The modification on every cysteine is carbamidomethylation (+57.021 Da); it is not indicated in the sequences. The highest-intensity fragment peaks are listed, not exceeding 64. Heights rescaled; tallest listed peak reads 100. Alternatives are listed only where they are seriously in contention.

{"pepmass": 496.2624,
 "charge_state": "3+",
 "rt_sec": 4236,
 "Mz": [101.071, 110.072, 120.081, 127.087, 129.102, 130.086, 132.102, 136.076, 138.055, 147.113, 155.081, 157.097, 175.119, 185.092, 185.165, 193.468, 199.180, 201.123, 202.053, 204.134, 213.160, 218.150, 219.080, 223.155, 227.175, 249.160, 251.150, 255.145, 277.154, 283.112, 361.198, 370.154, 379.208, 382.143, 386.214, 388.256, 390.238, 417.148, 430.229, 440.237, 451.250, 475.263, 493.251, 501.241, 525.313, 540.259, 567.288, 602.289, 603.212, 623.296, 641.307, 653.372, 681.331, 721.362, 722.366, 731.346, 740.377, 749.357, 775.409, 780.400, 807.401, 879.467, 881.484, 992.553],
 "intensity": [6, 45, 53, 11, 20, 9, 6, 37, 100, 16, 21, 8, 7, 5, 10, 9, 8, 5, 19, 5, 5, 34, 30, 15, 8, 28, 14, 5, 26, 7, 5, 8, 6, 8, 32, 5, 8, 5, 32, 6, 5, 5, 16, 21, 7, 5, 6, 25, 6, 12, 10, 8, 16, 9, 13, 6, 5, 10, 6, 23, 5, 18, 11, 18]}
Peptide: AM[Oxidation]YLLVVNHPDAK
Est. probability: 99%
PTMs: oxidation on M2
Chemical formula: C67H107N17O19S
Calculated monoisotopic mass: 1485.7650 Da
Matched intensity: 37%
Bond coverage: 10 of 12
Species: Homo sapiens
Residues the ladder does not order: A1-M2, P10-D11
Fragment assignments:
* 110.072 = immonium H
* 129.102 = y1-H2O
* 130.086 = y1-NH3
* 136.076 = immonium Y
* 147.113 = y1
* 155.081 = b2-CH4SO
* 201.123 = y2-NH3
* 218.150 = y2
* 219.080 = b2
* 382.143 = b3
* 390.238 = YLL internal
* 430.229 = y4
* 440.237 = y8++
* 567.288 = y5
* 681.331 = y6
* 780.400 = y7
* 879.467 = y8
* 992.553 = y9

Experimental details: Source species: Homo sapiens. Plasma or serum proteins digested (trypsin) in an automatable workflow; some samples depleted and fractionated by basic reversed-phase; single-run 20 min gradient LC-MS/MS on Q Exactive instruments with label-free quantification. Experimental condition: extract: depleted plasma, basic reversed-phase peptide fraction; fraction: 2. Fragmentation was done with HCD.